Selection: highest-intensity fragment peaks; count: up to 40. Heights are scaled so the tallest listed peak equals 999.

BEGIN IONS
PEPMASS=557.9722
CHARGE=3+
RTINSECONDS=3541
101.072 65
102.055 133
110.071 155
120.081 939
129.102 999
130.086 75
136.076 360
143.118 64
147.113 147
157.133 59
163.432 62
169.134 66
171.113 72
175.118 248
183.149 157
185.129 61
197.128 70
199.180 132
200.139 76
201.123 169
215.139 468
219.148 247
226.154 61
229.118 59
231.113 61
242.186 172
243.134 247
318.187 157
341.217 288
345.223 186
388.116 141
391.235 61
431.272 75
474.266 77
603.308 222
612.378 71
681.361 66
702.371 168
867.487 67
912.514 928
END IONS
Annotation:
| m/z | ion |
|---|---|
| 175.118 | y1 +R |
| 345.223 | y3 +GL |
| 474.266 | y4 +E |
| 603.308 | y5 +E |
| 702.371 | y6 +V |
| 912.514 | y8 +PL |
| 243.134 | b2 +LE |
| 215.139 | a2 |
| 102.055 | imm E |
Suggested sequence: LEEM(+15.99)LKPLVEEGLR - almost certain, 99%
Elemental formula: C73H126N18O24S
Mass error: +2.1 ppm
Cleavages seen: 7 of 13
Measured neutral mass: 1670.895 Da
Stretches of unproven order: L1-E2, E3-K6, P7-L8, G12-L13

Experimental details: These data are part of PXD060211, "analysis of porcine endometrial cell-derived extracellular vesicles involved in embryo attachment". Species: Sus scrofa domesticus. The sample: strain: primary endometrial cells; material: extracellular vesicles from cell culture medium; medium: DMEM without fetal bovine serum. Digestion: trypsin. The mass spectrometer used for acquisition was Q Exactive.